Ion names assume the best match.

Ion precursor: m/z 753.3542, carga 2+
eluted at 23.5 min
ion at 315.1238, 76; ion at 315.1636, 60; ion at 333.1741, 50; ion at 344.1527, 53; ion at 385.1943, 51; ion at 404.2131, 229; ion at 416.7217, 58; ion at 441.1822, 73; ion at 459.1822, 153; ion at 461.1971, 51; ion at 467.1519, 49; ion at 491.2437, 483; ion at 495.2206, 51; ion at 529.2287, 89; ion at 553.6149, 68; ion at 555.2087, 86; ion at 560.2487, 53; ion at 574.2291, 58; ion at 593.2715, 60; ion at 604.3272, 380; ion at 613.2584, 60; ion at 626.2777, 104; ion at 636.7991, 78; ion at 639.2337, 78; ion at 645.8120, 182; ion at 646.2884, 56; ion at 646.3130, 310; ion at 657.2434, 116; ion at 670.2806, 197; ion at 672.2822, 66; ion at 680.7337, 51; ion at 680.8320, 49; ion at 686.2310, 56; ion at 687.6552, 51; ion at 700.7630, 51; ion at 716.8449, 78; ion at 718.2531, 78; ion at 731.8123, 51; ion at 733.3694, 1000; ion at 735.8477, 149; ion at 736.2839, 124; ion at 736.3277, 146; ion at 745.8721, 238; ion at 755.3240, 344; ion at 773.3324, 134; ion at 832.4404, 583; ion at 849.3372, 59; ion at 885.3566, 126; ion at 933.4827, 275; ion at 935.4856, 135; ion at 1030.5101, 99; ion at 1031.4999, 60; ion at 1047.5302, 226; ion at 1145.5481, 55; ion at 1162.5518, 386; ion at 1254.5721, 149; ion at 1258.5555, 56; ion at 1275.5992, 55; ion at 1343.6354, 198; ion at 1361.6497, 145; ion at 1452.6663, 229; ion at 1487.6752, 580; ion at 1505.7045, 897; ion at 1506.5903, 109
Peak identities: y7 (733.3694) | parent (1505.7045) | y8 (832.4404) | y5 (491.2437) | y11 (1162.5518) | y6 (604.3272) | b8-H2O (755.3240) | y9 (933.4827) | y4 (404.2131) | y10 (1047.5302) | y13-H2O (1343.6354) | y12++ (645.8120) | b5 (459.1822) | y13 (1361.6497) | b8 (773.3324) | b9-NH3 (885.3566) | b7-NH3 (657.2434) | y10-NH3 (1030.5101) | b6-H2O (555.2087) | y12-H2O++ (636.7991) | y3-H2O (315.1636) | y8++ (416.7217) | b4 (344.1527) | y3 (333.1741)
Interpretation: GSAQDNTVELSAEGK
Probability: 99%
Other contenders: none close
Modifications: none; Chemical formula: C60H100N18O27; Precursor error: -4.4 ppm; Share of listed intensity explained: 60%; Bond coverage: 11 of 14; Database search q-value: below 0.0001; From protein: Apolipoprotein B-100-like (apoba, A0A8C2EHD3); Residues the ladder does not order: G1-S2, E13-K15

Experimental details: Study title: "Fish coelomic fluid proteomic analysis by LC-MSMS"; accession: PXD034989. The proteins underwent trypsin digestion. The peptides were measured on timsTOF Pro.